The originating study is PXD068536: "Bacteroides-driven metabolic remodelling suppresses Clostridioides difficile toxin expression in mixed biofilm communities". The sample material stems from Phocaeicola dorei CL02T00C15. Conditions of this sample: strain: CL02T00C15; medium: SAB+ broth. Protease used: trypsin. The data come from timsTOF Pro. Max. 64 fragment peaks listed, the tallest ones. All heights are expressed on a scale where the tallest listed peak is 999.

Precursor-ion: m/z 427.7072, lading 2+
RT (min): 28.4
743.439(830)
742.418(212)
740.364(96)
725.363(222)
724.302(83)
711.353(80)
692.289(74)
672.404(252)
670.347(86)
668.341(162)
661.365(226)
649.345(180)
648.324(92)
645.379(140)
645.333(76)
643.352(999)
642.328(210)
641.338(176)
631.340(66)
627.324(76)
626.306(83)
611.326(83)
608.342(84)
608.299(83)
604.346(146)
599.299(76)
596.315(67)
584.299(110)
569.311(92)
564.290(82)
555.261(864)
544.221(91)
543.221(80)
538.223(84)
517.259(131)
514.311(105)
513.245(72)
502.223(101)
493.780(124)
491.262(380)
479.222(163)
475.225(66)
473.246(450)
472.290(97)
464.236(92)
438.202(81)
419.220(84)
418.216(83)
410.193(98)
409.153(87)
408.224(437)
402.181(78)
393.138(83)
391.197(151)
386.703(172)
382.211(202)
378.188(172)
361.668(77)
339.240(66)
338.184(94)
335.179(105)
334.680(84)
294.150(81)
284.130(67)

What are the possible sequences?
  EGLM(ox)NFK (confidence 0.98)

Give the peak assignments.
y5²⁺ (334.680) | y3-NH3 (391.197) | y3 (408.224) | y4-CH4SO (491.262) | y4-NH3 (538.223) | b5-H2O (543.221) | y4 (555.261) | y5-CH4SO (604.346) | y6-CH4SO (661.365) | y5 (668.341) | y6 (725.363)

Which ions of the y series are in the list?
y3, y4, y5 and y6.

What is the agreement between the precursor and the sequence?
Computed m/z 427.7075, giving -0.6 ppm error.